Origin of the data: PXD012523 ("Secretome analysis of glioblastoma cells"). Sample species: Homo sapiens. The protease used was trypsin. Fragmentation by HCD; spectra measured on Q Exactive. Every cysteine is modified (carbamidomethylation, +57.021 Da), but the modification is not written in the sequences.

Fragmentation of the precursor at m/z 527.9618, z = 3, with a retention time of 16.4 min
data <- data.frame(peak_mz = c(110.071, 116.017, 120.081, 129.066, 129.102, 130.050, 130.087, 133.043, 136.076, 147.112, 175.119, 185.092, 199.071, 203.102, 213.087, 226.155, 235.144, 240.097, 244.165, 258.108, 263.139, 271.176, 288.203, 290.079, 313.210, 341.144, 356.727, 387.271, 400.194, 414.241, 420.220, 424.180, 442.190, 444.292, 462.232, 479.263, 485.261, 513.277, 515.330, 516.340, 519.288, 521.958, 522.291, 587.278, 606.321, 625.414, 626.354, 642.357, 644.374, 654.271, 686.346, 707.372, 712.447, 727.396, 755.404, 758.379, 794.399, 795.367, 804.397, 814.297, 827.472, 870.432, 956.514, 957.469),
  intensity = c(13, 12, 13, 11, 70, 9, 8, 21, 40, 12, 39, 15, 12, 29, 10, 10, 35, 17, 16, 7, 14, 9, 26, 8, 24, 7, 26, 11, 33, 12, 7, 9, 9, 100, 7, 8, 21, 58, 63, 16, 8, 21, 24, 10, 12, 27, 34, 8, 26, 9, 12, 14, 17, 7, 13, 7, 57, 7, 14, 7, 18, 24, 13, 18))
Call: RAGDLLEDSPKRPK
Confidence: almost certain, 99%
Mods: none | Formula: C67H116N22O22 | Error: +0.1 ppm | Explained intensity: 35% | Order not shown by the fragments: R1-D4, P10-R12
Peak annotations:
y1-H2O	129.102
b5	513.277
b4	400.194
y5	625.414
y6 2+	356.727
b8	870.432
y5 2+	313.210
precursor-NH3 3+	522.291
precursor-H2O 3+	521.958
y7	827.472
b9	957.469
y6	712.447
y2	244.165
y8	956.514
b7	755.404
y7 2+	414.241
y1	147.112
y2-H2O	226.155
y1-NH3	130.087
Further peaks fit a co-eluting peptide: VYSTSVTGSR, 2+, precursor 528.77. Ions: y1 175.119, b2 263.139, y4 420.220, y5 519.288, y6 606.321, y7 707.372, y8 794.399